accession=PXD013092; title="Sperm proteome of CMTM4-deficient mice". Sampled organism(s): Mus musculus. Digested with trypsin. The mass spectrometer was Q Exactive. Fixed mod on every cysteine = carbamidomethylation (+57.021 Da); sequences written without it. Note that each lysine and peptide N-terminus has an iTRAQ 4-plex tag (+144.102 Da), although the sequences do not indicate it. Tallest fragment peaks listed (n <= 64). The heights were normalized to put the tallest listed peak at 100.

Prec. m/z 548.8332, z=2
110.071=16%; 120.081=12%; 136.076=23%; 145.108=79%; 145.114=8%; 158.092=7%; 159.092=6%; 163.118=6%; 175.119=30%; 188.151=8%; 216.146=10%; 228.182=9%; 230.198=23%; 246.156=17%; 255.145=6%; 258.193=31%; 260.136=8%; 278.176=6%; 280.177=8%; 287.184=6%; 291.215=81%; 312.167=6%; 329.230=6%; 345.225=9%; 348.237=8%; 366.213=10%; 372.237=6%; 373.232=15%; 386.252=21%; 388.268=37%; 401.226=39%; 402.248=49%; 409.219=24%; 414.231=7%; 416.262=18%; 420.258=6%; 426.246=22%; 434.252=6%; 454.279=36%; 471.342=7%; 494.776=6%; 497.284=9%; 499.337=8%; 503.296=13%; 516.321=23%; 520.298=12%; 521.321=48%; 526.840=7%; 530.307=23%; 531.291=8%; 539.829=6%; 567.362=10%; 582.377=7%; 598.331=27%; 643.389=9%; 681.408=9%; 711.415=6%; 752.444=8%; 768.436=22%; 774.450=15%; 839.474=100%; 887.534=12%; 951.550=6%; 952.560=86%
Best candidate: ISANLYK - secure, 99%
Mods: only the fixed ones; Molecular formula: C45[13C]6H85N11[15N]2O13; Monoisotopic mass: 1095.6532 Da; Error: -1.2 ppm; Explained intensity: 41%; Backbone bonds with an ion: 6 of 6; Source protein: Cullin-4B (Cul4b, A2A432); Position in protein: 309-315; Order not fixed by the main ion series: none
Peak identities: Y immonium at 136.076, tag ion at 145.108, a1 at 230.198, b1 at 258.193, y1 at 291.215, b2 at 345.225, a3 at 388.268, b3 at 416.262, y2 at 454.279, b4 at 530.307, p-H2O++ at 539.829, y3 at 567.362, b5 at 643.389, y4 at 681.408, y5 at 752.444, y6 at 839.474